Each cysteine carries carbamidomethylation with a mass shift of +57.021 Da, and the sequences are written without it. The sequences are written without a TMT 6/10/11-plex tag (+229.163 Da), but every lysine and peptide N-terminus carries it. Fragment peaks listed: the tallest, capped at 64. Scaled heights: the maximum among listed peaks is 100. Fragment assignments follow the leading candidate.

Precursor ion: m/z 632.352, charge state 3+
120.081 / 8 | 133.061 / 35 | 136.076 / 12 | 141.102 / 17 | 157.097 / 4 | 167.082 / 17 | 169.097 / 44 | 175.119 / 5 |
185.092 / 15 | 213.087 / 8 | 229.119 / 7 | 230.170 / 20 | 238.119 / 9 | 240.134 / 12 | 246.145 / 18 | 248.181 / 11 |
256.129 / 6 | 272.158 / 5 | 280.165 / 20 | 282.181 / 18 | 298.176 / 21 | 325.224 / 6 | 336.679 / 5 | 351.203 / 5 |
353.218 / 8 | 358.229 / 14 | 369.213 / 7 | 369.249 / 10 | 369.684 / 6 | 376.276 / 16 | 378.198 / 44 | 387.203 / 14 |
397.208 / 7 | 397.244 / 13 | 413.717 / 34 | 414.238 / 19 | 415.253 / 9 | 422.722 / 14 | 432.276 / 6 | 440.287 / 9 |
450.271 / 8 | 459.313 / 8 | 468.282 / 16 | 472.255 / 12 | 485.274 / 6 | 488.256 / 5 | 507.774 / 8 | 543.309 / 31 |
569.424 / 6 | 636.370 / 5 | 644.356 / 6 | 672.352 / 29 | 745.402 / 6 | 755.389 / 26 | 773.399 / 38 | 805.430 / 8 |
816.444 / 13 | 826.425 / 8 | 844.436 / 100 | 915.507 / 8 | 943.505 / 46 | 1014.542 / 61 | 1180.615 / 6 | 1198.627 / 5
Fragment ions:
* 133.06 = y1 +N
* 246.15 = y2 +L
* 414.24 = y4 +PA
* 485.27 = y5 +A
* 358.23 = b1 +Q
* 415.25 = b2 +G
* 543.31 = b3 +Q
* 672.35 = b4 +E
* 773.40 = b5 +T
* 844.44 = b6 +A
* 943.51 = b7 +V
* 1014.54 = b8 +A
* 1198.63 = b10 +PS
* 229.12 = y2-NH3
* 397.21 = y4-NH3
* 397.24 = b2-H2O
* 755.39 = b5-H2O
* 826.43 = b6-H2O
* 1180.62 = b10-H2O
* 644.36 = a4
* 745.40 = a5
* 816.44 = a6
* 915.51 = a7
* 141.10 = internal-AP-CO
* 157.10 = internal-PS-CO
* 167.08 = internal-PS-H2O
* 169.10 = internal-AP
* 185.09 = internal-PS
* 238.12 = internal-APS-H2O
* 240.13 = internal-APA
* 256.13 = internal-APS
* 272.16 = internal-TAV
* 280.17 = internal-PSL-H2O
* 282.18 = internal-PAL
* 298.18 = internal-PSL
* 353.22 = internal-APAL
* 369.21 = internal-APSL
* 468.28 = internal-PSLVA
* 230.17 = tag ion
Proposed sequence: QGQETAVAPSLVAPALN
Certainty: firm
Modifications: only the fixed ones
Monoisotopic mass: 1894.0363 Da
Protein's organism: Homo sapiens
Precursor neutral mass: 1894.034 Da

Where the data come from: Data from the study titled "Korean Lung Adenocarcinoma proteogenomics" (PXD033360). Material from Homo sapiens was analysed. Conditions of this sample: material: lung tissue; clinical group: never-smoker lung adenocarcinoma without EGFR or ALK alteration; extract: tryptic peptides, high-pH reversed-phase fraction, global proteome; fraction: 7. Proteins were subjected to digestion with trypsin. Which instrument and fragmentation? Q Exactive and HCD.